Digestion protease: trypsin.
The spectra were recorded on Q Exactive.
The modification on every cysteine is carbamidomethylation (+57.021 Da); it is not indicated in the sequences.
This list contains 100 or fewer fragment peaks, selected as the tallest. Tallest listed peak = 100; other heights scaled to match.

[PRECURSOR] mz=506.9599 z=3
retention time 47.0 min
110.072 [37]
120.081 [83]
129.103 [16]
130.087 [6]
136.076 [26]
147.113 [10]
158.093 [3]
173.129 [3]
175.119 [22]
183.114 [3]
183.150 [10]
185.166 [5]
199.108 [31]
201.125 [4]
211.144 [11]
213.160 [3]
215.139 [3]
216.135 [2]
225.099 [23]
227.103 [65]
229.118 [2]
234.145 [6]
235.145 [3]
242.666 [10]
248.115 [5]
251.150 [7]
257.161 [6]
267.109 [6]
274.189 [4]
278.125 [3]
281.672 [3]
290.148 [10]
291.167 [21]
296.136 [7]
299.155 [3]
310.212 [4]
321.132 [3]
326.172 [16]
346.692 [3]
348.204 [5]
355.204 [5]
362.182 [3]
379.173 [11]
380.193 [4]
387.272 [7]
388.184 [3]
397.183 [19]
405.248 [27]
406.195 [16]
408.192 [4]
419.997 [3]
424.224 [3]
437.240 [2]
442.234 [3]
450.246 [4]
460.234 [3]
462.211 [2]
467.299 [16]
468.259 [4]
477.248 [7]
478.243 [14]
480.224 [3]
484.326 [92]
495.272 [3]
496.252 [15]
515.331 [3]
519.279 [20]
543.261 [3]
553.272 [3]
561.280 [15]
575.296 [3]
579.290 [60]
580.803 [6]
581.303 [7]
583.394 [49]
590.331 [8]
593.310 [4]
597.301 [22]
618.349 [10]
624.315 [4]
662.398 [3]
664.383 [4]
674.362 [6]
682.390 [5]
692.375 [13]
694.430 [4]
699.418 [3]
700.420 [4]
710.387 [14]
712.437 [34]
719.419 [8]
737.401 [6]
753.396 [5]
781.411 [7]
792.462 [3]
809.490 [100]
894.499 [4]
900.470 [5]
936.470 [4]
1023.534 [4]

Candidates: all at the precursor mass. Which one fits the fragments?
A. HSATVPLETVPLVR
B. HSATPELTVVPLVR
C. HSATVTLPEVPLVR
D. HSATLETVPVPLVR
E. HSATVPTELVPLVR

Answer: C
Ion types: b and y; matched: 12 for A, 10 for B, 16 for C, 10 for D and 12 for E.

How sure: 99%
Peak labels:
110.072 immonium H
158.093 y1-NH3
173.129 int. TV-CO
175.119 y1
183.114 int. TV-H2O
183.150 int. LP-CO
185.166 int. LV-CO
199.108 int. PE-CO
201.125 int. TV
211.144 int. LP
213.160 int. LV
215.139 int. TL
225.099 b2
227.103 int. PE
229.118 int. EV
242.666 y4^2+
257.161 y2-NH3
274.189 y2
278.125 b3-H2O
290.148 b6-H2O^2+
296.136 b3
299.155 b6^2+
310.212 int. VPL
326.172 int. PEV
346.692 b7-H2O^2+
379.173 b4-H2O
387.272 y3
397.183 b4
405.248 y7^2+
467.299 y4-NH3
468.259 a5
478.243 b5-H2O
484.326 y4
496.252 b5
579.290 b6-H2O
583.394 y5
597.301 b6
682.390 a7
692.375 b7-H2O
694.430 y6-H2O
710.387 b7
712.437 y6
792.462 y7-NH3
809.490 y7